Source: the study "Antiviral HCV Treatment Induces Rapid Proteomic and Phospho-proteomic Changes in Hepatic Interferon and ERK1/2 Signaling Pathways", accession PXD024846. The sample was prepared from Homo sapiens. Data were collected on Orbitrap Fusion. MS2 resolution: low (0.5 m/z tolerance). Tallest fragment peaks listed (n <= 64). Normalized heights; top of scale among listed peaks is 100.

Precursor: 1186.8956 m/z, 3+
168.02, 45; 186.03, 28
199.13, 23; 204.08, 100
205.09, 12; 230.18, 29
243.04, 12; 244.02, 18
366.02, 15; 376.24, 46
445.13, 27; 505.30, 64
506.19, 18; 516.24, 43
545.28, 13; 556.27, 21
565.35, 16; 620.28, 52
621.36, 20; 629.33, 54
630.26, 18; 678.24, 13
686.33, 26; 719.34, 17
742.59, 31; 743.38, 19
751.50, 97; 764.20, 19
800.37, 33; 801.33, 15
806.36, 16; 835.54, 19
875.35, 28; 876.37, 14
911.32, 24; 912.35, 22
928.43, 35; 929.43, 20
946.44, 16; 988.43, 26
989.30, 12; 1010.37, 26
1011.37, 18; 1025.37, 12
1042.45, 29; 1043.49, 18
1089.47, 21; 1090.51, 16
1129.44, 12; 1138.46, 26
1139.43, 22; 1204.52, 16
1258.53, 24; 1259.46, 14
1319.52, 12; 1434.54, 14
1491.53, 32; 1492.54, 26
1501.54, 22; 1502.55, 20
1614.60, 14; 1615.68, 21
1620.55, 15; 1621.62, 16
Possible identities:
- [TMT6plex]-SQALGNQNSENEILLEGDDDTLS[Phospho]SVDEK[TMT6plex] (85%)
- [TMT6plex]-SQALGNQNSENEILLEGDDDTLSS[Phospho]VDEK[TMT6plex] (10%)
Localization is not certain.
Mods: a TMT 6/10/11-plex tag on the N-terminus, phosphorylation on S23 and a TMT 6/10/11-plex tag on K28; Elemental formula: C138[13C]8H239N36[15N]2O62P; Calculated mass: 3557.6664 Da; Share of listed intensity explained: 62%; Backbone bonds with an ion: 16 of 27; Protein match: Lipopolysaccharide-responsive and beige-like anchor protein (LRBA, P50851); Measured neutral mass: 3557.665 Da
Explained peaks for the first candidate:
376.24,y1
445.13,b2
505.30,y2
506.19,y2 iso1
516.24,b3
545.28,y8-H3PO4^2+
565.35,b9^2+
620.28,y3
621.36,y3 iso1
629.33,b4
630.26,b4 iso1
686.33,b5
719.34,y4
751.50,b12^2+
800.37,b6
801.33,b6 iso1
806.36,y5
875.35,y6-H3PO4
876.37,y6-H3PO4 iso1
928.43,b7
929.43,b7 iso1
988.43,y7-H3PO4
989.30,y7-H3PO4 iso1
1025.37,b8-NH3
1042.45,b8
1043.49,b8 iso1
1089.47,y8-H3PO4
1090.51,y8-H3PO4 iso1
1129.44,b9 or b19^2+
1204.52,y9-H3PO4
1258.53,b10
1259.46,b10 iso1
1319.52,y10-H3PO4
1434.54,y11-H3PO4
1491.53,y12-H3PO4
1492.54,y12-H3PO4 iso1
1501.54,b12
1502.55,b12 iso1
1614.60,b13